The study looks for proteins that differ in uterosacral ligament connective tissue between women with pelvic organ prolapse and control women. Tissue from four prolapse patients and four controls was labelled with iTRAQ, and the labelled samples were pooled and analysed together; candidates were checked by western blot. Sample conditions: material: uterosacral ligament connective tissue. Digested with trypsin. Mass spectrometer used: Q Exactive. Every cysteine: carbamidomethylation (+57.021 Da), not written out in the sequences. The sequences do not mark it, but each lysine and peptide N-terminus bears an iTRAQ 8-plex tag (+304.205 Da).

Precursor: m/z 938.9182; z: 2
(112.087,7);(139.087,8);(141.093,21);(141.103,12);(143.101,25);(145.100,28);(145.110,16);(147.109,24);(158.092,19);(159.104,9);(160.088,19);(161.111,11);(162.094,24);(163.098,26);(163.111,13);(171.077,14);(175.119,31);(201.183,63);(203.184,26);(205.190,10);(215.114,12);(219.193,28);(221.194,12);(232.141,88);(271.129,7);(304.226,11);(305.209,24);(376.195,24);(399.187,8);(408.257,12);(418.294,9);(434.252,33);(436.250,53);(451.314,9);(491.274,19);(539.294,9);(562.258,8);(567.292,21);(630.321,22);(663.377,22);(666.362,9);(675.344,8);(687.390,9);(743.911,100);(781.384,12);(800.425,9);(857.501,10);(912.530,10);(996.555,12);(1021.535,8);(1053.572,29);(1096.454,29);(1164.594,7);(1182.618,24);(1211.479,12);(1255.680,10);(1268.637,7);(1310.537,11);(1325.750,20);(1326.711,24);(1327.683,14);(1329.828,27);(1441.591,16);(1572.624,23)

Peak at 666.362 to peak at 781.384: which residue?
The gap equals 115.022 and corresponds to aspartate (D), which has a residue mass of 115.027.

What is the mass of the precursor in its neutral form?
Using (m/z − 1.00728) × 2, the mass is 1875.822 Da.

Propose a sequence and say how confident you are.
MMVDCTCLGEGSGR
Match probability: 99%

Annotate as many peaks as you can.
112.087 (Imm-R-NH3) | 158.092 (y1-NH3) | 175.119 (y1) | 215.114 (y2-NH3) | 232.141 (y2) | 376.195 (y4) | 408.257 (a1) | 436.250 (b1) | 539.294 (a2) | 562.258 (y6) | 567.292 (b2) | 666.362 (b3) | 675.344 (y7) | 781.384 (b4) | 1096.454 (y10) | 1211.479 (y11) | 1310.537 (y12) | 1441.591 (y13)

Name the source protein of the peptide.
Fibronectin (FN1, P02751), residues 209 to 222.

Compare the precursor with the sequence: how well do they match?
With a calculated m/z of 938.9200, the error comes to -1.9 ppm.

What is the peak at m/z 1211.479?
The ion y11 gives the peak at m/z 1211.479; it corresponds to the last 11 residues (DCTCLGEGSGR), charge 1+.